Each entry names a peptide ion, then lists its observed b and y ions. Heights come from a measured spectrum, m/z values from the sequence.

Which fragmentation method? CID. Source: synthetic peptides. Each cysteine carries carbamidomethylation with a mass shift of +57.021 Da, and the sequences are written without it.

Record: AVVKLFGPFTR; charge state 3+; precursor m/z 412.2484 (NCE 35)
[
[171.113]=626 b2
[175.119]=10 y1
[212.121]=2 y3(2+)
[256.184]=1 b5(2+)
[260.648]=663 y4(2+)
[270.181]=62 b3
[276.167]=72 y2
[289.158]=316 y5(2+)
[329.718]=33 b6(2+)
[358.229]=98 b7(2+)
[362.692]=57 y6(2+)
[398.276]=15 b4
[406.755]=1 b8(2+)
[419.235]=4 y7(2+)
[423.235]=212 y3
[480.289]=21 b9(2+)
[483.282]=382 y8(2+)
[511.360]=31 b5
[520.288]=148 y4
[530.813]=4 b10(2+)
[532.816]=10000 y9(2+)
[577.309]=88 y5
[582.350]=201 y10(2+)
[658.429]=116 b6
[715.450]=264 b7
[724.378]=38 y6
[837.462]=78 y7
]

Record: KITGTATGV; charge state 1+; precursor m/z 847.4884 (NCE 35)
[
[242.186]=534 b2
[276.155]=319 y3
[343.234]=974 b3
[347.193]=181 y4
[400.255]=943 b4
[448.240]=510 y5
[501.303]=2632 b5
[505.262]=612 y6
[572.340]=7837 b6
[606.309]=5991 y7
[673.388]=10000 b7
[719.393]=2708 y8
[730.409]=7666 b8
]

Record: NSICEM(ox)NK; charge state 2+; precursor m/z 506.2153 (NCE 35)
[
[147.113]=139 y1
[202.082]=1481 b2
[261.156]=469 y2
[269.121]=337 y4(2+)
[315.166]=3950 b3
[349.136]=396 y5(2+)
[405.678]=1974 y6(2+)
[408.191]=761 y3
[449.194]=1981 y7(2+)
[475.197]=2015 b4
[537.234]=1318 y4
[604.240]=600 b5
[697.264]=10000 y5
[751.275]=424 b6
[810.348]=4866 y6
[865.318]=506 b7
[897.380]=138 y7
]

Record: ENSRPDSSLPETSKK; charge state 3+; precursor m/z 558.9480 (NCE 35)
[
[181.624]=20 y3(2+)
[232.147]=18 y4(2+)
[244.093]=53 b2
[244.117]=53 b4(2+)
[275.208]=36 y2
[292.643]=7 b5(2+)
[296.669]=17 y5(2+)
[331.125]=9 b3
[345.195]=79 y6(2+)
[350.156]=8 b6(2+)
[362.240]=107 y3
[393.672]=53 b7(2+)
[401.737]=605 y7(2+)
[445.253]=214 y8(2+)
[463.287]=718 y4
[487.226]=111 b4
[493.731]=19 b9(2+)
[542.257]=77 b10(2+)
[546.283]=23 y10(2+)
[584.279]=15 b5
[592.330]=617 y5
[606.778]=52 b11(2+)
[657.302]=74 b12(2+)
[672.859]=227 y12(2+)
[689.383]=10000 y6
[699.306]=481 b6
[700.818]=170 b13(2+)
[716.376]=923 y13(2+)
[764.866]=158 b14(2+)
[786.338]=75 b7
[802.467]=225 y7
[873.370]=905 b8
[889.499]=88 y8
[976.531]=43 y9
[986.454]=1504 b9
[1083.506]=1 b10
[1091.558]=6 y10
[1188.611]=9 y11
[1212.549]=7 b11
[1313.597]=7 b12
[1400.629]=14 b13
]

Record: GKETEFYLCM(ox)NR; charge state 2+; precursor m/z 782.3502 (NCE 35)
[
[289.162]=331 y2
[315.166]=1063 b3
[416.214]=1045 b4
[428.198]=52 b7(2+)
[436.197]=1282 y3
[510.225]=432 y7(2+)
[545.257]=2576 b5
[596.228]=7681 y4
[625.271]=149 y9(2+)
[638.273]=106 b10(2+)
[689.792]=96 y10(2+)
[692.325]=3494 b6
[709.312]=7661 y5
[753.839]=975 y11(2+)
[855.388]=3730 b7
[872.375]=9409 y6
[968.472]=5054 b8
[1019.444]=10000 y7
[1128.503]=1071 b9
[1148.486]=3125 y8
[1249.534]=4150 y9
[1275.538]=442 b10
[1378.577]=2771 y10
[1389.581]=588 b11
]

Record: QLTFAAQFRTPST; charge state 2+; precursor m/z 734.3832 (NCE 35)
[
[207.098]=27 y2
[242.150]=720 b2
[304.150]=3616 y3
[343.198]=607 b3
[405.198]=3335 y4
[418.717]=64 y7(2+)
[454.235]=197 y8(2+)
[490.266]=370 b4
[561.299]=7524 y5
[561.303]=7524 b5
[563.288]=577 y10(2+)
[582.812]=219 b10(2+)
[613.812]=2490 y11(2+)
[631.338]=615 b11(2+)
[632.340]=1353 b6
[670.354]=189 y12(2+)
[674.854]=2654 b12(2+)
[708.367]=10000 y6
[760.399]=1931 b7
[836.426]=6074 y7
[907.463]=7363 y8
[907.467]=7363 b8
[978.500]=3396 y9
[1063.568]=4910 b9
[1125.569]=2396 y10
[1164.616]=8149 b10
[1226.616]=3313 y11
[1339.700]=29 y12
[1348.701]=13 b12
]

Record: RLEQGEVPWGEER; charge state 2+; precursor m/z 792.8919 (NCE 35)
[
[270.192]=586 b2
[304.162]=4448 y2
[357.182]=60 b6(2+)
[387.182]=24 y6(2+)
[399.235]=2025 b3
[406.717]=36 b7(2+)
[433.204]=151 y3
[436.717]=27 y7(2+)
[455.243]=419 b8(2+)
[490.226]=614 y4
[501.238]=32 y8(2+)
[527.294]=522 b4
[548.283]=33 b9(2+)
[576.793]=118 b10(2+)
[584.315]=778 b5
[593.778]=27 y10(2+)
[641.315]=74 b11(2+)
[658.299]=84 y11(2+)
[676.305]=424 y5
[705.836]=62 b12(2+)
[713.358]=10000 b6
[773.358]=4385 y6
[812.426]=5635 b7
[872.426]=4988 y7
[909.479]=264 b8
[1001.469]=405 y8
[1058.490]=1324 y9
[1095.558]=1610 b9
[1152.580]=992 b10
[1186.549]=2290 y10
[1281.622]=6235 b11
[1315.591]=1002 y11
[1410.665]=2568 b12
[1428.675]=1630 y12
]

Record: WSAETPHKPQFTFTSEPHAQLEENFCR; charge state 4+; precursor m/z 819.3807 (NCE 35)
[
[274.119]=175 b2
[313.156]=84 b8(3+)
[335.150]=83 y2
[345.156]=108 b3
[345.507]=108 b9(3+)
[363.155]=173 y5(2+)
[388.193]=31 b10(3+)
[405.182]=27 b7(2+)
[435.200]=21 y10(3+)
[437.216]=32 b11(3+)
[467.551]=26 y11(3+)
[469.230]=41 b8(2+)
[470.898]=51 b12(3+)
[474.198]=292 b4
[482.218]=165 y3
[484.219]=64 y7(2+)
[510.565]=29 y12(3+)
[517.756]=39 b9(2+)
[539.576]=221 y13(3+)
[548.248]=81 y8(2+)
[573.258]=107 y14(3+)
[575.246]=341 b5
[581.786]=93 b10(2+)
[582.614]=39 b15(3+)
[583.767]=93 y9(2+)
[596.261]=439 y4
[622.281]=82 y15(3+)
[625.628]=47 b16(3+)
[652.296]=405 y10(2+)
[655.320]=254 b11(2+)
[655.964]=83 y16(3+)
[657.979]=228 b17(3+)
[672.299]=151 b6
[700.822]=10000 y11(2+)
[705.844]=344 b12(2+)
[725.304]=643 y5
[727.345]=508 b19(3+)
[747.672]=362 y18(3+)
[765.344]=330 y12(2+)
[779.378]=286 b13(2+)
[780.023]=2161 y19(3+)
[807.726]=491 b21(3+)
[808.860]=960 y13(2+)
[809.358]=696 b7
[822.722]=186 y20(3+)
[829.902]=114 b14(2+)
[850.740]=242 b22(3+)
[854.346]=1024 y6
[859.384]=1101 y14(2+)
[868.408]=1606 y21(3+)
[873.418]=167 b15(2+)
[893.754]=132 b23(3+)
[900.759]=2437 y22(3+)
[931.768]=98 b24(3+)
[932.918]=1631 y15(2+)
[934.442]=2573 y23(3+)
[937.939]=8491 b16(2+)
[967.430]=729 y7
[977.456]=1792 y24(3+)
[983.442]=1137 y16(2+)
[986.465]=173 b17(2+)
[1001.135]=5312 y25(3+)
[1030.145]=3035 y26(3+)
[1034.505]=153 b9
[1054.995]=95 b18(2+)
[1056.976]=1172 y17(2+)
[1090.513]=220 b19(2+)
[1095.489]=748 y8
[1154.543]=37 b20(2+)
[1162.564]=93 b10
[1166.526]=1124 y9
[1169.531]=2419 y19(2+)
[1211.085]=10 b21(2+)
[1233.579]=238 y20(2+)
[1303.585]=91 y10
[1309.632]=63 b11
[1350.635]=19 y22(2+)
[1397.149]=4 b24(2+)
[1400.638]=264 y11
[1410.680]=28 b12
[1470.683]=29 b25(2+)
[1529.680]=26 y12
[1557.749]=7 b13
[1616.712]=8 y13
[1717.760]=17 y14
[1874.871]=3 b16
[1965.876]=7 y16
]

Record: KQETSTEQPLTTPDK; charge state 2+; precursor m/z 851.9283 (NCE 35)
[
[257.161]=299 b2
[262.140]=372 y2
[359.193]=4456 y3
[386.203]=455 b3
[386.216]=455 y7(2+)
[450.245]=17 y8(2+)
[460.240]=2898 y4
[466.720]=17 b8(2+)
[487.251]=483 b4
[515.246]=38 b9(2+)
[561.288]=1919 y5
[565.290]=28 y10(2+)
[574.283]=343 b5
[608.806]=70 y11(2+)
[622.312]=218 b11(2+)
[659.330]=166 y12(2+)
[672.836]=82 b12(2+)
[674.372]=390 y6
[675.331]=538 b6
[771.425]=10000 y7
[778.876]=6489 b14(2+)
[787.881]=2864 y14(2+)
[804.373]=2629 b7
[899.483]=2379 y8
[932.432]=4797 b8
[1028.526]=2245 y9
[1029.485]=884 b9
[1129.573]=2910 y10
[1142.569]=2429 b10
[1216.606]=3975 y11
[1243.616]=2920 b11
[1317.653]=4707 y12
[1344.664]=6025 b12
[1441.717]=26 b13
[1446.696]=4973 y13
[1556.744]=1488 b14
[1574.754]=1489 y14
]

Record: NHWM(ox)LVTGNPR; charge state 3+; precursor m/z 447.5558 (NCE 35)
[
[175.119]=156 y1
[193.611]=21 y3(2+)
[222.122]=40 y4(2+)
[252.109]=307 b2
[272.646]=1337 y5(2+)
[293.116]=236 b4(2+)
[322.180]=367 y6(2+)
[349.658]=840 b5(2+)
[378.722]=341 y7(2+)
[386.215]=670 y3
[399.192]=10000 b6(2+)
[438.188]=1219 b3
[443.236]=1622 y4
[449.716]=27 b7(2+)
[452.239]=19 y8(2+)
[478.226]=319 b8(2+)
[535.248]=218 b9(2+)
[544.284]=8364 y5
[545.279]=2314 y9(2+)
[585.224]=523 b4
[613.809]=138 y10(2+)
[643.352]=346 y6
[698.308]=1731 b5
[756.436]=48 y7
[797.376]=750 b6
[898.424]=26 b7
[903.472]=16 y8
[955.445]=2 b8
[1069.488]=8 b9
]